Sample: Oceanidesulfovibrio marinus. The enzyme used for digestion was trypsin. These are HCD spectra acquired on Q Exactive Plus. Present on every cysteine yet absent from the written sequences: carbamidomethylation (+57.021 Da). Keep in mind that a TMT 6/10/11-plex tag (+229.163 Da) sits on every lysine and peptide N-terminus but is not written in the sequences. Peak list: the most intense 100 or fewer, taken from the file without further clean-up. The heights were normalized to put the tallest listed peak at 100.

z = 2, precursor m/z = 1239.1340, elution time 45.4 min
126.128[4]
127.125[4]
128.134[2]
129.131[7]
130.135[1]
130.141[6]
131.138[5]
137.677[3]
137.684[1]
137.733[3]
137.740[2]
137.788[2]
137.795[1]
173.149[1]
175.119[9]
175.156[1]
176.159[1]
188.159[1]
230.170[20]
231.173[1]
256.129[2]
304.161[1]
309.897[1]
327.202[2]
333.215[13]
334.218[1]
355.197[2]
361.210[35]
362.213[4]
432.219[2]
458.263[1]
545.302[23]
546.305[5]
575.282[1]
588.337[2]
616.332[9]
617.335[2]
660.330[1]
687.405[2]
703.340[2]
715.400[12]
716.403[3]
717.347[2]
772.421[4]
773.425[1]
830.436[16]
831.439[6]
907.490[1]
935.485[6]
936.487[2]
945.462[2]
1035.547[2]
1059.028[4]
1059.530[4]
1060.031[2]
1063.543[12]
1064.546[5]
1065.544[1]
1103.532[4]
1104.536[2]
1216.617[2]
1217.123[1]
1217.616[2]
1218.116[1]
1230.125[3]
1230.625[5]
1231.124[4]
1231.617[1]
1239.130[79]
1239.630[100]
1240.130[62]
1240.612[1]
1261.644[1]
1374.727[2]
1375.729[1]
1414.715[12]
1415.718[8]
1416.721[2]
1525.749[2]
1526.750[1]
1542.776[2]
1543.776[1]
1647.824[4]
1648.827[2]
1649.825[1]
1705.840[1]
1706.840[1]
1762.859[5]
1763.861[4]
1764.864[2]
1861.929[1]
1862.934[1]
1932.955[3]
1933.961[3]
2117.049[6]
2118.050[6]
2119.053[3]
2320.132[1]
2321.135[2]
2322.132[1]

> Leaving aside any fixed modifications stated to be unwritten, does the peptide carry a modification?
No, there is none to report.

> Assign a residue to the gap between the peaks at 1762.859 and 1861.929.
The gap comes to 99.070. The residue that fits is valine (V), residue mass 99.068.

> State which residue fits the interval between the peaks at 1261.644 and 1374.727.
The spacing comes out at 113.083. That corresponds to leucine or isoleucine (L/I), residue mass 113.084.

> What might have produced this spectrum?
MPSAVGYQPTLGTDLGDLQER
Probability: 99%
Also possible: none found

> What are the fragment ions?
ion	m/z
reporter	126.128
reporter	127.125
reporter	128.134
reporter	129.131
reporter	130.135
reporter	130.141
reporter	131.138
y1	175.119
intact tag	230.170
intact tag M+1	231.173
internal-PSA	256.129
y2	304.161
a1	333.215
a1 M+1	334.218
internal-PSAV	355.197
b1	361.210
b1 M+1	362.213
y3	432.219
b2	458.263
internal-PSAVGY	575.282
a4	588.337
b4	616.332
b4 M+1	617.335
y5	660.330
a5	687.405
b5	715.400
b5 M+1	716.403
y6	717.347
b6	772.421
b6 M+1	773.425
y7	830.436
y7 M+1	831.439
a7	907.490
b7	935.485
b7 M+1	936.487
y8	945.462
a8	1035.547
y20^2	1059.028
y20^2 M+1	1059.530
y20^2 M+2	1060.031
b8	1063.543
b8 M+1	1064.546
b8 M+2	1065.544
y10	1103.532
y10 M+1	1104.536
y11	1216.617
p-18^2	1230.125
p-17^2	1230.625
p-17^2 M+1	1231.124
p-17^2 M+2	1231.617
p^2	1239.130
p^2 M+1	1239.630
p^2 M+2	1240.130
b10	1261.644
b11	1374.727
b11 M+1	1375.729
y13	1414.715
y13 M+1	1415.718
y13 M+2	1416.721
y14-17	1525.749
y14-17 M+1	1526.750
y14	1542.776
y14 M+1	1543.776
b14	1647.824
b14 M+1	1648.827
b14 M+2	1649.825
y15	1705.840
y15 M+1	1706.840
y16	1762.859
y16 M+1	1763.861
y16 M+2	1764.864
y17	1861.929
y17 M+1	1862.934
b17	1932.955
b17 M+1	1933.961
y20	2117.049
y20 M+1	2118.050
y20 M+2	2119.053

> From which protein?
ATP synthase subunit beta (atpD, A0A6P1ZNR4), residues 269 to 289.

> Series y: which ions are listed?
y1, y2, y3, y5, y6, y7, y8, y10, y11, y13, y14, y15, y16, y17 and y20.

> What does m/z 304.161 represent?
The m/z 304.161 peak is y2, meaning the last 2 residues (ER), charge 1+.

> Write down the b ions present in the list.
b1, b2, b4, b5, b6, b7, b8, b10, b11, b14 and b17.